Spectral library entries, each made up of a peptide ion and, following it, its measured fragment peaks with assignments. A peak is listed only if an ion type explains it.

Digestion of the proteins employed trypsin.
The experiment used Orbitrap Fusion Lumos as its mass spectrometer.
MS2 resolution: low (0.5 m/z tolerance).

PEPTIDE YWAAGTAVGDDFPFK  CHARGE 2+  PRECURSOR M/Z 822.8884
1295.65|100 y13+
1153.61|67 y11+
1224.63|64 y12+
825.47|46 y7+
350.18|41 b2+
322.19|38 a2+
391.25|37 y3+
924.58|35 y8+
538.37|29 y4+
995.58|28 y9+
421.20|27 b3+
1277.67|22 y13-H2O+
653.33|22 y5+
768.41|21 y6+
1096.69|21 y10+
750.36|17 y6-H2O+
632.24|10 b6-H2O+
1135.60|8 y11-H2O+
Probability: 0.99

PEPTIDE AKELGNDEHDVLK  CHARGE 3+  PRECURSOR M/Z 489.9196
626.01|100 y11-H2O++
1026.52|65 y9+
634.96|61 y11++
513.89|61 y9++
570.51|56 y10++
555.44|54 b10++
466.41|47 y12+++
611.40|33 y5+
484.02|24 p-H2O+++
855.42|22 y7+
604.73|21 b11++
200.18|21 b2+
474.38|21 y4+
361.75|19 y6-H2O++
329.33|14 b3+
740.43|14 y6+
698.94|13 y12++
728.47|12 b7+
359.39|11 y3+
969.53|11 y8+
260.20|10 y2+
370.77|9 y6++ or b10+++
428.46|9 y7++
306.33|8 y5++
311.24|7 b3-H2O+
661.48|6 b12++
710.40|6 b7-H2O+
442.46|6 b4+
Probability: 0.99

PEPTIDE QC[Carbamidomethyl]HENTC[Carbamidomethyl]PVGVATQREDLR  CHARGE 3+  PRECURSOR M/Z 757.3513
751.74|100 p-H2O+++
983.19|45 b17-H2O++ or y17-NH3++
991.70|36 y17++
858.66|28 y15++
923.20|24 y16++
288.21|23 y2+
661.53|15 y17+++
671.08|13 y12++
801.67|11 y14++
655.57|9 y17-H2O+++ or b17-H2O+++
715.04|8 y18+++
652.34|4 b5-NH3+
538.28|4 b4-NH3+
1127.65|3 y10-NH3+
913.36|3 b7-NH3+
1323.80|2 y12-NH3+
770.30|2 b6+
Probability: 0.99